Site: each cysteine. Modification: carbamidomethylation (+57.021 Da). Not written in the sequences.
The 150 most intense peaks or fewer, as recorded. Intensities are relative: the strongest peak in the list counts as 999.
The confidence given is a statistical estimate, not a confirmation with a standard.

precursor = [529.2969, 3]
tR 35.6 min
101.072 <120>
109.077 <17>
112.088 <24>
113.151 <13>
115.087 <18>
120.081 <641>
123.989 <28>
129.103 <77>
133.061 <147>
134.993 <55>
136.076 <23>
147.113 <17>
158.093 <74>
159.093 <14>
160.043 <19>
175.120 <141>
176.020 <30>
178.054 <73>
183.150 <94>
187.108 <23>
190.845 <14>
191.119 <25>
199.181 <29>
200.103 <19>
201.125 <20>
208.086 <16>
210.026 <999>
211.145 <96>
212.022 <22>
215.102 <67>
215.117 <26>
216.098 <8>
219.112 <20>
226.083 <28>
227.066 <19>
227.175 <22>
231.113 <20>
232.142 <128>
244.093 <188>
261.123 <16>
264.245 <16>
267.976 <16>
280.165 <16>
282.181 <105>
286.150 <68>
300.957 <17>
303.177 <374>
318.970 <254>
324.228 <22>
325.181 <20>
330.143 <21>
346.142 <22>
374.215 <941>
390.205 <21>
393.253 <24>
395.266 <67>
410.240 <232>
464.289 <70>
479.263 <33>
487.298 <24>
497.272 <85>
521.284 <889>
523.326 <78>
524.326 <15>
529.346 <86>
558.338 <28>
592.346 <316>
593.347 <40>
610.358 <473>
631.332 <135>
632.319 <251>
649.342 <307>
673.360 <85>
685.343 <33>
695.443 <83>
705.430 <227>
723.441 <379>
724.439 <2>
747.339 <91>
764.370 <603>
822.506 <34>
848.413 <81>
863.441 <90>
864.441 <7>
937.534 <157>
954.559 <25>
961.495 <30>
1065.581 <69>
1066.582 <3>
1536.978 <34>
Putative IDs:
1. IPLAQSLVDQFAAGR, probability 0.99
Molecular formula: C71H116N20O21; Intensity explained: 73%; Backbone bonds with an ion: 13 of 14; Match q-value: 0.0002; Residues whose order the peaks leave open: I1-P2
Ion assignments: 101.072 is immonium Q; 112.088 is immonium R-NH3; 120.081 is immonium F; 158.093 is y1-NH3; 175.120 is y1; 183.150 is a2; 187.108 is int(VD-CO); 191.119 is int(FA-CO); 200.103 is int(AQ); 201.125 is int(SL); 211.145 is b2; 215.102 is int(VD); 215.117 is y2-NH3; 216.098 is int(QS); 219.112 is int(FA); 232.142 is y2; 244.093 is int(DQ); 282.181 is int(PLA); 286.150 is y3-NH3; 303.177 is y3; 324.228 is b3; 374.215 is y4; 395.266 is b4; 410.240 is int(PLAQ); 497.272 is int(PLAQS); 521.284 is y5; 523.326 is b5; 524.326 is b5 iso1; 592.346 is b6-H2O; 593.347 is b6-H2O iso1; 610.358 is b6; 632.319 is y6-NH3; 649.342 is y6; 695.443 is a7; 705.430 is b7-H2O; 723.441 is b7; 724.439 is b7 iso1; 747.339 is y7-NH3; 764.370 is y7; 822.506 is b8; 863.441 is y8; 864.441 is y8 iso1; 937.534 is b9; 1065.581 is b10; 1066.582 is b10 iso1

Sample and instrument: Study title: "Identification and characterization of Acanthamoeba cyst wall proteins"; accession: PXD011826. The material is from Acanthamoeba castellanii str. Neff. Proteomic identification of cyst wall proteins of Acanthamoeba castellanii from purified mature cyst walls. Biological replicates were digested in solution or in gel with trypsin or chymotrypsin and analysed by LC-MS/MS to identify lectin families. Sample details: strain: Neff; material: purified mature cyst walls. The proteins underwent trypsin digestion.